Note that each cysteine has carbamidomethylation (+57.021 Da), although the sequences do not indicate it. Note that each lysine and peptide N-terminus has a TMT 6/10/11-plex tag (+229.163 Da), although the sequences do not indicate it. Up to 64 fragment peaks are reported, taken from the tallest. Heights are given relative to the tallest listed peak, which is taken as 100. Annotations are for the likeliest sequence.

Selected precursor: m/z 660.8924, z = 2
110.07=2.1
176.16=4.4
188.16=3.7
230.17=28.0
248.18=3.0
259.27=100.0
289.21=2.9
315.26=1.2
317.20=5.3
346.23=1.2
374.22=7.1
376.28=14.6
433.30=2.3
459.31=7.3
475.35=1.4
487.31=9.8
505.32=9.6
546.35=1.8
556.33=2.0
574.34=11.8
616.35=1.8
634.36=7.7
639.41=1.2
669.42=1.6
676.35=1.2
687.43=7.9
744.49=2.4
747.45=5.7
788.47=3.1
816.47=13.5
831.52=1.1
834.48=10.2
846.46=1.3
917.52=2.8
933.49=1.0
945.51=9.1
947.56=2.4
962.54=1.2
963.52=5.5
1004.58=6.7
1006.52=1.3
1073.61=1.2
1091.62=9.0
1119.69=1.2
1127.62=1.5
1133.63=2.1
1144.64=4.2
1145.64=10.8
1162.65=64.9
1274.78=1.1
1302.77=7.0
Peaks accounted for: 230.17 whole tag; 289.21 a1; 317.20 b1; 346.23 a2; 374.22 b2; 376.28 y1; 459.31 a3; 487.31 b3; 505.32 y2; 546.35 a4; 556.33 b4-18; 574.34 b4; 616.35 y3-18; 634.36 y3; 669.42 b5-18; 687.43 b5; 747.45 y4; 788.47 a6; 816.47 b6; 834.48 y5; 917.52 a7; 945.51 b7; 947.56 y6; 1004.58 y7
Candidates:
  SGLSLEEK: 99%
Theoretical neutral mass: 1319.7702 Da | Cleavages seen: 7 of 7 | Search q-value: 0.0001 | Source protein: Putative ring-cleaving dioxygenase MhqE (mhqE, O34543) | Position in protein: 99-106 | Organism: Bacillus subtilis

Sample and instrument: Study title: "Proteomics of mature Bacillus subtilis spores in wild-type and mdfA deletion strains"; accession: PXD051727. Derived from Bacillus subtilis PY79. Sample details: strain: PY79; material: mature spores; extract: high pH reversed-phase peptide fraction; fraction: 3. The proteins were cleaved with trypsin. Tandem mass spectra were obtained on Orbitrap Fusion.